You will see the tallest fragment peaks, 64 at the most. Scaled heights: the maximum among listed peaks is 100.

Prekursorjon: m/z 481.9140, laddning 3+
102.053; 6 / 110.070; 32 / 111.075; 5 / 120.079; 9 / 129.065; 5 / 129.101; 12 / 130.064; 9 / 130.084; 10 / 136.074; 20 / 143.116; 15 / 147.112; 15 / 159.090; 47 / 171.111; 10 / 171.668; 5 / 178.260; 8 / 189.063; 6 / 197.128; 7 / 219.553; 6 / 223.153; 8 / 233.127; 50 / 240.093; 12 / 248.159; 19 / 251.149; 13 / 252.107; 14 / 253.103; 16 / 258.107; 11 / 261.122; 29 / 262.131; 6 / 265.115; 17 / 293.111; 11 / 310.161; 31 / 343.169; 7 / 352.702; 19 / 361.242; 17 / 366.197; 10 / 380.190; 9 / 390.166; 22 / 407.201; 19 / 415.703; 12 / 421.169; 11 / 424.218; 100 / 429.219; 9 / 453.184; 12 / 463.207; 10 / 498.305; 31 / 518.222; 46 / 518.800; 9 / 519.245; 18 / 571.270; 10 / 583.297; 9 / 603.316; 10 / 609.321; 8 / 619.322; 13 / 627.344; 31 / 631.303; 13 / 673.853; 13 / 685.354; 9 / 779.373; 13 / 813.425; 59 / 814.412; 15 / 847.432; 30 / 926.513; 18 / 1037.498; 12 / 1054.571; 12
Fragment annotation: 813.43 (y6), 233.13 (a2), 159.09 (immonium W), 518.22 (b4), 110.07 (immonium H), 627.34 (y5), 498.31 (y4), 261.12 (b2), 390.17 (b3), 136.07 (immonium Y), 248.16 (y2), 926.51 (y7), 265.12 (int(YE-CO)), 361.24 (y3), 147.11 (y1), 251.15 (int(HL)), 631.30 (b5), 453.18 (int(WEH)), 1054.57 (y8), 129.10 (y1-H2O), 258.11 (int(EQ)), 421.17 (int(YEQ)), 293.11 (int(YE)), 603.32 (a5), 130.08 (y1-NH3), 380.19 (int(EHL)), 583.30 (y9-H2O(2+)), 223.15 (int(HL-CO)), 111.08 (immonium H isotope)
Interpretation: PYEQIWEHLTK
Match probability: 99%
Precursor error: +0.5 ppm
Matched intensity: 55%
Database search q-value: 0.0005
Measured neutral mass: 1442.720 Da
Residues whose order the peaks leave open: P1-Y2

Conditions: Yeast (Saccharomyces cerevisiae) strains expressing HA-tagged Tom40 or a Tom40-18 variant were compared with a pdr5-deletion strain carrying the empty p426-ADH vector, four replicates each. The design likely probes proteins associated with the mitochondrial outer membrane translocase Tom40. The sample: organism: Saccharomyces cerevisiae. Peptides were produced with trypsin as the protease. Fragmentation mode: HCD.